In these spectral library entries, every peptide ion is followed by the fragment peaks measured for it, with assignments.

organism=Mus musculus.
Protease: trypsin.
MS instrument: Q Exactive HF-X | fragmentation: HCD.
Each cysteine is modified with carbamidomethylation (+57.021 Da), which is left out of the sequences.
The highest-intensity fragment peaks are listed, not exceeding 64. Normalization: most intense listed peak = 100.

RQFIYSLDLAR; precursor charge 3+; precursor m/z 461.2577
120.081 | 100.0 F immonium
136.076 | 90.4 Y immonium
104.053 | 77.1
557.377 | 71.7
545.320 | 70.4 b4
474.267 | 68.1 y4
251.122 | 65.7
674.383 | 54.2 y6
432.236 | 49.4 b3
129.102 | 37.5
359.240 | 34.7 y3
143.118 | 33.5
147.113 | 30.0
712.401 | 29.5
587.352 | 29.0 y5
206.100 | 28.1
175.119 | 26.4 y1
482.309 | 26.2
177.103 | 26.0
800.410 | 23.2
517.325 | 22.2 a4
837.444 | 21.8 y7
205.097 | 21.5
708.383 | 20.9 b5
383.239 | 20.2
617.367 | 19.9
931.449 | 18.6
470.298 | 18.4
130.087 | 18.2
401.289 | 18.1
777.406 | 17.8 b6-H2O
670.464 | 17.2
343.234 | 17.0
237.135 | 16.7
201.124 | 16.5 int SL
695.422 | 16.2
619.378 | 16.0
795.414 | 15.8 b6
173.129 | 15.1 int SL-CO
234.146 | 14.8
110.072 | 14.8
285.167 | 14.8 b2
400.255 | 14.5
581.380 | 13.2
718.448 | 12.6
466.228 | 12.2
171.113 | 12.2
404.242 | 11.9 a3
259.167 | 11.5
688.404 | 11.3
506.297 | 11.2
566.329 | 11.1
686.363 | 11.0
551.282 | 10.9
336.204 | 10.8
101.071 | 10.5 Q immonium
229.120 | 10.4 int LD
318.181 | 9.4
500.358 | 9.3
260.197 | 8.9
246.156 | 8.9 y2
215.875 | 8.5
279.117 | 8.4
766.463 | 8.3
Posterior probability: 99%